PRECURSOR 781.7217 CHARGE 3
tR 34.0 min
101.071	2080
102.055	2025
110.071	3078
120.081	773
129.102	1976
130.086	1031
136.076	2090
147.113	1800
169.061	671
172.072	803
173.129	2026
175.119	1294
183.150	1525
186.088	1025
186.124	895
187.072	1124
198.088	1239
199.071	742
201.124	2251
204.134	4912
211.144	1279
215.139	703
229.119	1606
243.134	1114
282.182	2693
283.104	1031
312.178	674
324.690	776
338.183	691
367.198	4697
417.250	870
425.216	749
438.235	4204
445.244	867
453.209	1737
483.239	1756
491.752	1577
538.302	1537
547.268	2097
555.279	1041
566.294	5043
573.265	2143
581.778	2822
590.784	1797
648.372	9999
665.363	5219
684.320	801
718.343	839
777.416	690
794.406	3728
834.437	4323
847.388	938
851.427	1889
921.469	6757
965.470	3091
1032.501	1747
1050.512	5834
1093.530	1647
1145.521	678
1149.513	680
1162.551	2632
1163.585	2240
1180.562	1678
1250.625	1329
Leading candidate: VESHLVEGNQSLESGEPLAYGK (very strong, 99%)
Calculated monoisotopic mass: 2342.1390 Da
Explained intensity: 86%
Bond coverage: 18 of 21
Cleavage: one end was not made by the enzyme
Residues whose order the peaks leave open: V1-E2, S3-H4, P17-L18
Fragment assignments:
- immonium Q, 101.071
- immonium E, 102.055
- immonium H, 110.071
- y1-H2O, 129.102
- y1-NH3, 130.086
- immonium Y, 136.076
- y1, 147.113
- int EG-H2O, 169.061
- int GN, 172.072
- int PL-CO, 183.150
- y2-H2O, 186.124
- int EG, 187.072
- a2, 201.124
- y2, 204.134
- int PL, 211.144
- int LE-CO, 215.139
- b2, 229.119
- int LE, 243.134
- int PLA, 282.182
- y6(2+), 324.690
- int SHL, 338.183
- y3, 367.198
- a4, 425.216
- y4, 438.235
- int PLAY, 445.244
- b4, 453.209
- b9(2+), 483.239
- a5, 538.302
- b10(2+), 547.268
- b5, 566.294
- b11-H2O(2+), 581.778
- b11(2+), 590.784
- y6, 648.372
- b6, 665.363
- y7, 777.416
- b7, 794.406
- y8, 834.437
- b8, 851.427
- y9, 921.469
- b9, 965.470
- y10-H2O, 1032.501
- y10, 1050.512
- b10, 1093.530
- b11-H2O, 1162.551
- y11, 1163.585
- b11, 1180.562
- y12, 1250.625

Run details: The proteins had been digested by trypsin. Fragmentation | HCD.